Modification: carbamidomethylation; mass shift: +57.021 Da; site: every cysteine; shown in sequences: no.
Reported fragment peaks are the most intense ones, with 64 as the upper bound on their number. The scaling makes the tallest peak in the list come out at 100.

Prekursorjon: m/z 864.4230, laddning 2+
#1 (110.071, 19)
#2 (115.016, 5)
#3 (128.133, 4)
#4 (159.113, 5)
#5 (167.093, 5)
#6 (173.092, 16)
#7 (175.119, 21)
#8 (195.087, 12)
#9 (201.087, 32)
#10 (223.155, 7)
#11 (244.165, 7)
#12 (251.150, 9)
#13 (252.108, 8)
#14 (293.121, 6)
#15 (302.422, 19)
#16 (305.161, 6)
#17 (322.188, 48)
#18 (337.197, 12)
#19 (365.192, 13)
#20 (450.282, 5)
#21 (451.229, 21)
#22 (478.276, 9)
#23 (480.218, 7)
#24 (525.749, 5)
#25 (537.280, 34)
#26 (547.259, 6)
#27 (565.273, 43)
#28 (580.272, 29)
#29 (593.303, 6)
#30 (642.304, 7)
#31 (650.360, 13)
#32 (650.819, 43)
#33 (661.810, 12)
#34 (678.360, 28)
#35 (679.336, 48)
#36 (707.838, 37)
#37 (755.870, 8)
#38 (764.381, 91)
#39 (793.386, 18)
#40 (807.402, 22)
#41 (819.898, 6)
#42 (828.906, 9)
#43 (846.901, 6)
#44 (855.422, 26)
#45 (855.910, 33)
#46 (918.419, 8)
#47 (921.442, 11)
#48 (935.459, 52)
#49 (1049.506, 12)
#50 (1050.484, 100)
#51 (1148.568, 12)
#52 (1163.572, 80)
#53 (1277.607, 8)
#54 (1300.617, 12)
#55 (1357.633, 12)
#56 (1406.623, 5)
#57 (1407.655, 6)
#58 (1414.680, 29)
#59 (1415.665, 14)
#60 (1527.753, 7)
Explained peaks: 1050.484: y8, 764.381: y13^2+, 1163.572: y9, 935.459: y7, 679.336: y5, 322.188: y2, 650.819: y10^2+, 565.273: b6, 707.838: y12^2+, 537.280: a6, 855.910: precursor-17^2+, 201.087: b2, 580.272: y4, 1414.680: y12, 678.360: b7, 855.422: precursor-18^2+, 807.402: y6, 175.119: y1, 451.229: y3, 110.071: Imm-H, 793.386: b8, 173.092: a2, 365.192: internal-LGGH, 650.360: a7, 195.087: internal-GH, 1049.506: b10, 1148.568: b11, 1300.617: y10, 921.442: b9, 828.906: y14^2+, 251.150: internal-HL, 755.870: y13-17^2+, 252.108: internal-GGH, 1277.607: b12, 1527.753: y13, 642.304: y10-17^2+, 223.155: internal-HL-28, 819.898: y14-18^2+, 547.259: b6-18, 305.161: y2-17, 525.749: y8^2+, 167.093: internal-GH-28
Top hit: AELGGHLDQQVEEFR
Confidence: high
Mods: none | Calculated mass: 1726.8275 Da | Precursor mass error: +2.3 ppm | Intensity explained: 88% | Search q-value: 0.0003 | From protein: Apolipoprotein A-IV (APOA4, P06727) | Location: 290-304 | Precursor neutral mass: 1726.831 Da | Specificity: one end was not made by the enzyme | Order taken from the database: none

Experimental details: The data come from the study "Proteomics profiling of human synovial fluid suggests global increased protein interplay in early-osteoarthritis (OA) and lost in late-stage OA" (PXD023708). The sample was prepared from Homo sapiens. Sample details: material: synovial fluid; clinical group: knee osteoarthritis. Proteins were digested with trypsin. Tandem mass spectra were obtained on Q Exactive HF-X by means of HCD fragmentation.